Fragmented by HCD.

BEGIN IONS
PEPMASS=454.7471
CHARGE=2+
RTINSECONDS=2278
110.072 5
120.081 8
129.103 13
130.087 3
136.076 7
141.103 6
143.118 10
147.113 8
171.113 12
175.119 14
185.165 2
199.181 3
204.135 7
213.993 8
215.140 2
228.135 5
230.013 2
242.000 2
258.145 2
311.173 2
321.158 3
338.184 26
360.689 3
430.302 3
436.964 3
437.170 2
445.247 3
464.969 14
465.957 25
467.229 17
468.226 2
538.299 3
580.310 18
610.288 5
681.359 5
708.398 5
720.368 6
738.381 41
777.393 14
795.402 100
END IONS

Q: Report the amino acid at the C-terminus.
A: R (arginine).

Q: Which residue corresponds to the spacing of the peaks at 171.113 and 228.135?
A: For a gap of 57.022, the match is glycine (G), with residue mass 57.021.

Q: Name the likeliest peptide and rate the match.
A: LGGTLEYR
Posterior probability: 0.99

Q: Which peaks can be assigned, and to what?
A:
| m/z | ion |
|---|---|
| 795.402 | y(7)+ |
| 738.381 | y(6)+ |
| 338.184 | y(2)+ |
| 580.310 | y(4)+ |
| 467.229 | y(3)+ |
| 175.119 | y(1)+ |
| 777.393 | y(7)-H2O+ |
| 171.113 | b(2)+ |
| 143.118 | a(2)+ |
| 136.076 | imm(Y) |
| 720.368 | y(6)-H2O+ |
| 681.359 | y(5)+ |
| 228.135 | b(3)+ |
| 360.689 | y(6)-H2O++ |
| 321.158 | y(2)-NH3+ |
| 311.173 | b(4)-H2O+ |
| 215.140 | int TL |

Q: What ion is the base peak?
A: The m/z 795.402 peak is y(7)+, meaning the last 7 residues (GGTLEYR), charge 1+.

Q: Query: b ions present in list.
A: b2 and b3.

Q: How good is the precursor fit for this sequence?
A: The calculated m/z comes out at 454.7454, for an error of +3.6 ppm.

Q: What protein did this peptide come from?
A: Probable guanine nucleotide exchange factor MCF2L2 (MCF2L2, Q86YR7), residues 185 to 192 (shared; other genes: 1).